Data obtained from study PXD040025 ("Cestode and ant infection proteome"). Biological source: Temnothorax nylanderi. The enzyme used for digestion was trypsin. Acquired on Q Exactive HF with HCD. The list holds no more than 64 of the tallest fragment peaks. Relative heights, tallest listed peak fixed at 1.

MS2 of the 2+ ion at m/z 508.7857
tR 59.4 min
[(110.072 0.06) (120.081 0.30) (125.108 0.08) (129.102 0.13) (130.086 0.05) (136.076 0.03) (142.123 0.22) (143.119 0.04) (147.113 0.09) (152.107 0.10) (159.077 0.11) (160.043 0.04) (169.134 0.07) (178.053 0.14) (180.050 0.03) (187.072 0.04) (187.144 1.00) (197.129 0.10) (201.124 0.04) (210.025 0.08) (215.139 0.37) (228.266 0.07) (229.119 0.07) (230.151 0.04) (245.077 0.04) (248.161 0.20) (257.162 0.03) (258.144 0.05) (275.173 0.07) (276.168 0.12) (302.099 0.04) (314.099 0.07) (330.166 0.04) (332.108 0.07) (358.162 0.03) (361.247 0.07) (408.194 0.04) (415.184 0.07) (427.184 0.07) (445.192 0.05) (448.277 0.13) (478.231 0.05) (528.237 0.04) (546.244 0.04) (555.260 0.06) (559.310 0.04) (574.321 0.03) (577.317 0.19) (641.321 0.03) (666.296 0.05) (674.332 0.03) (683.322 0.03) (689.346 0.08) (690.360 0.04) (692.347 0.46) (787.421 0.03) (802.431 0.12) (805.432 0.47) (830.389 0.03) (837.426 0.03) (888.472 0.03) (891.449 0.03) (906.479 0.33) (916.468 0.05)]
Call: TLIDDAIQK
Reliability: high, 99%
Mods: none
Chemical formula: C44H77N11O16
Explained intensity: 34%
Cleavages seen: 6 of 8
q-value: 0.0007
Fragment annotation: 147.113 -> y1 | 275.173 -> y2 | 230.151 -> y4²⁺ | 574.321 -> y5 | 689.346 -> y6 | 802.431 -> y7 | 215.139 -> b2 | 129.102 -> y1-H2O | 130.086 -> y1-NH3 | 257.162 -> y2-H2O | 258.144 -> y2-NH3 | 197.129 -> b2-H2O | 187.144 -> a2 | 302.099 -> int DDA | 415.184 -> int IDDA